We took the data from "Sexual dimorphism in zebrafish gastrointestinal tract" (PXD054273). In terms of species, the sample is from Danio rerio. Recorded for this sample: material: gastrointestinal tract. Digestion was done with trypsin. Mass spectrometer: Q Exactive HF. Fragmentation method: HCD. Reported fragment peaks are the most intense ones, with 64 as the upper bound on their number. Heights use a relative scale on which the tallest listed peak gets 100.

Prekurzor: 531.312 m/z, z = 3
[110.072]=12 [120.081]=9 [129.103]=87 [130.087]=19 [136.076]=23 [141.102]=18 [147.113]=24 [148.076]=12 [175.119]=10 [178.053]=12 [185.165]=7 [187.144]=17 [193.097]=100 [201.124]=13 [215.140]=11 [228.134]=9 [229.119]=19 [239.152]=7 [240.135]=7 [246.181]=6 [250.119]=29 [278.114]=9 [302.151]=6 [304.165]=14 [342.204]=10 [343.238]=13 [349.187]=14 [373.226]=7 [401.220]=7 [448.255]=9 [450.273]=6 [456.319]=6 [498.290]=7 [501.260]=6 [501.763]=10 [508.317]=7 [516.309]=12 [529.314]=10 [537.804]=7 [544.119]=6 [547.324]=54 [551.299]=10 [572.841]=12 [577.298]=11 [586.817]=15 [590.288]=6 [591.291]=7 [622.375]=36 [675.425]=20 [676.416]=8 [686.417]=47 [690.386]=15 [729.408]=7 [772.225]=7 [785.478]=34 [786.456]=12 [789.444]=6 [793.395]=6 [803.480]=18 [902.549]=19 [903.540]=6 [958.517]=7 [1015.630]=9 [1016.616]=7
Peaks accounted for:
mz,ion
147.113,y1 +K
246.181,y2 +V
450.273,y4 +FG
547.324,y5 +P
675.425,y6 +K
803.480,y7 +Q
902.549,y8 +V
1015.630,y9 +I
508.317,y9++
572.841,y10++ +E
622.375,y11++ +V
686.417,y12++ +K
349.187,b2 +[Carbamidomethyl]-YK
448.255,b3 +V
577.298,b4 +E
690.386,b5 +I
789.444,b6 +V
129.103,y1-H2O
130.087,y1-NH3
786.456,y7-NH3
193.097,a1
201.124,int. VE-CO
228.134,int. VQ
229.119,int. VE
302.151,int. PFG
304.165,int. FGV
342.204,int. VEI
373.226,int. KPF
401.220,int. PFGV
120.081,imm. F
136.076,imm. Y
Candidates, best first:
* [Carbamidomethyl]-YKVEIVQKPFGVK	55%
* YK[Carbamidomethyl]VEIVQKPFGVK	30%
Localization is not certain.
Source protein: Sucrase-isomaltase, intestinal (si, A0AC58HWA7) | Species: Danio rerio | Measured neutral mass: 1590.914 Da